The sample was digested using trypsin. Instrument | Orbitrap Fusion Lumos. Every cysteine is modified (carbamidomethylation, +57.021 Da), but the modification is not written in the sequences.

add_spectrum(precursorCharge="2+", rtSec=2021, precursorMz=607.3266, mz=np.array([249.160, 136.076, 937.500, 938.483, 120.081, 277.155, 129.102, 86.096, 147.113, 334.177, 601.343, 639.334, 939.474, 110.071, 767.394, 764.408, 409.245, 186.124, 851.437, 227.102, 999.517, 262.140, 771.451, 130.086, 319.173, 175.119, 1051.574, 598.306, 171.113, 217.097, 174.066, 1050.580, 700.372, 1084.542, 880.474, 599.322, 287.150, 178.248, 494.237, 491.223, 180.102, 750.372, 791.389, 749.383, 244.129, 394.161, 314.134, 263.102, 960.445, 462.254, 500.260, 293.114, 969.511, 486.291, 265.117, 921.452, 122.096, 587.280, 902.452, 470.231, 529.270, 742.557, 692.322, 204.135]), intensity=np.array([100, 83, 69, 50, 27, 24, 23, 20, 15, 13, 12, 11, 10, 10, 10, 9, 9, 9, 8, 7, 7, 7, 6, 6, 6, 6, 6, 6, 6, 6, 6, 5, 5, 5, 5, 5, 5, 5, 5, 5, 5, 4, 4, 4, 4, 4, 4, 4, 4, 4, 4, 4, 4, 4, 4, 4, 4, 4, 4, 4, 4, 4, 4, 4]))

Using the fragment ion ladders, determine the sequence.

Since the precursor at m/z 607.3266 has charge 2+, its neutral mass is 1212.639 Da.

Starting from water plus a proton (19.018), the y series reads from the C-terminus:
y1 147.113: +128.095 = K
y3 409.245: +262.132 = possibly V + Y
y5 639.334: +230.089 = possibly E + T, or M + V
y6 767.394: +128.060 = Q
y7 880.474: +113.080 = L/I
y8 937.500: +57.026 = G
y9 1050.580: +113.080 = L/I
MH+ exceeds the last y ion by 163.07, corresponding to Y

The b series goes from the N-terminus, and its starting value is a proton (1.007):
b2 277.155: +276.148 = possibly L/I + Y
b3 334.177: +57.022 = G

Result: YLGLQ[230.089][262.132]K, incomplete where a mass is shown. L = Leu or Ile.

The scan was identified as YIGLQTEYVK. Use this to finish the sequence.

230.089 = TE (calculated 230.090)
262.132 = YV (calculated 262.132)
Peptide mass: 1212.639 Da (calculated).

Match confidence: 0.99
Fragment ions: y1 (147.113), y3 (409.245), y5 (639.334), y6 (767.394), y7 (880.474), y8 (937.500), y9 (1050.580), b2 (277.155), b3 (334.177), y1-H2O (129.102), y1-NH3 (130.086), y6-H2O (749.383), y6-NH3 (750.372), a2 (249.160), IG internal (171.113), EY-CO internal (265.117), EY internal (293.114), TEY internal (394.161), immonium L/I (86.096), immonium Y (136.076), y9 13C (1051.574)